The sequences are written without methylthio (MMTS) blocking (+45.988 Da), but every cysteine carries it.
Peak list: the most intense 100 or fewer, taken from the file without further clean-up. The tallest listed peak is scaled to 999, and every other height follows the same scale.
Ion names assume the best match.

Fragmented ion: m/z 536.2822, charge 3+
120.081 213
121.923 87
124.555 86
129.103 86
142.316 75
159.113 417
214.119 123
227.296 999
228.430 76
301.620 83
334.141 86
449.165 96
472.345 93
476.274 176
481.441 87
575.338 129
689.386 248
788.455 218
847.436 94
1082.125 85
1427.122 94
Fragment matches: 159.113 -> a2, 689.386 -> y6, 788.455 -> y7, 120.081 -> Imm-F, 476.274 -> y4, 575.338 -> y5, 449.165 -> internal-FGED, 334.141 -> internal-FGE, 129.103 -> y1-H2O
Call: SVFGEDALVNVSIEK
Certainty: 0.90
Also possible: none close
PTMs: none | Calculated mass: 1605.8250 Da | Explained intensity: 46% | Backbone bonds with an ion: 4 of 14 | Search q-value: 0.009

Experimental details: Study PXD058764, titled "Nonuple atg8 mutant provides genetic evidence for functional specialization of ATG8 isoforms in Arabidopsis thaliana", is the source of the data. Derived from Arabidopsis thaliana. The sample: strain: Col-0; material: seedlings, 7-day-old; extract: streptavidin pull-down of biotinylated proteins, on-bead trypsin digest. The protease used was trypsin. Spectra from Orbitrap Exploris 480, fragmentation method HCD.